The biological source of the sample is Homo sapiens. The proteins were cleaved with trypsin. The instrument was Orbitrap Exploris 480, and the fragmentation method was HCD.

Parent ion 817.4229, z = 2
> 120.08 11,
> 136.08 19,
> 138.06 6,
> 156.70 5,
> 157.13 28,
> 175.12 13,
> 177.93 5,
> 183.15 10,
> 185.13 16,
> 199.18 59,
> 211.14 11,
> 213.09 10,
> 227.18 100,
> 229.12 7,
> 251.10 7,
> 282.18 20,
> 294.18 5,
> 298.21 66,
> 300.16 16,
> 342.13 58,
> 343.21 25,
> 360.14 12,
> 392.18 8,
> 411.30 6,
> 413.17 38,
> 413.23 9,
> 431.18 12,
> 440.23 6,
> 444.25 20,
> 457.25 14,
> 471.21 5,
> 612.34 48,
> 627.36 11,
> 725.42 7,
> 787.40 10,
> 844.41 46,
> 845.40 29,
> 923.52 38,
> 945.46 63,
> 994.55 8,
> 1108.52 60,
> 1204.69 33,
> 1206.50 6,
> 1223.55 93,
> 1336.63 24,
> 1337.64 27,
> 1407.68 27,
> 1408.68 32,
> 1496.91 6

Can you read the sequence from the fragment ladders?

Converting the precursor at m/z 817.4229 (2+) to neutral mass gives 1632.831 Da.

y ions: C-terminus first, starting mass water plus a proton (19.018):
y1 175.12: +156.10 = R
y3 343.21: +168.09 = tentatively A + P, order unknown
y4 457.25: +114.04 = N
y6 627.36: +170.11 = tentatively A + V, or G + L/I, order unknown
y7 787.40: +160.04 = C(+57.02)
y8 844.41: +57.01 = G
y9 945.46: +101.05 = T
y10 1108.52: +163.06 = Y
y11 1223.55: +115.03 = D
y12 1336.63: +113.08 = L/I
y13 1407.68: +71.05 = A
The last y ion falls 226.16 short of MH+, which corresponds to tentatively L/I + L/I

b series read N-terminus first; origin at a proton (1.007):
b2 227.18: +226.17 = tentatively L/I + L/I
b3 298.21: +71.03 = A
b4 411.30: +113.09 = L/I

Reading, N- to C-terminus: [226.17]ALDYTGC[+57.0215][170.11]N[168.09]R (unresolved stretches are given as masses). I and L are not distinguished.

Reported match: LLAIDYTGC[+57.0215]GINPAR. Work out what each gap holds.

- LL: calculated 226.168, observed 226.17
- GI: calculated 170.106, observed 170.11
- PA: calculated 168.090, observed 168.09
Total: 1632.829 Da calculated, 1632.831 Da from the precursor.

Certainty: 99%
Fragment annotation:
Imm-Y 136.08
int LA-CO 157.13
y1 175.12
int LA 185.13
a2 199.18
b2 227.18
int ID 229.12
b3 298.21
int AID 300.16
y3 343.21
int IDY 392.18
b4 411.30
y4-NH3 440.23
y4 457.25
y6 627.36
y7 787.40
y8 844.41
y9 945.46
y10 1108.52
y11 1223.55
y12 1336.63
y12 13C 1337.64
y13 1407.68
y13 13C 1408.68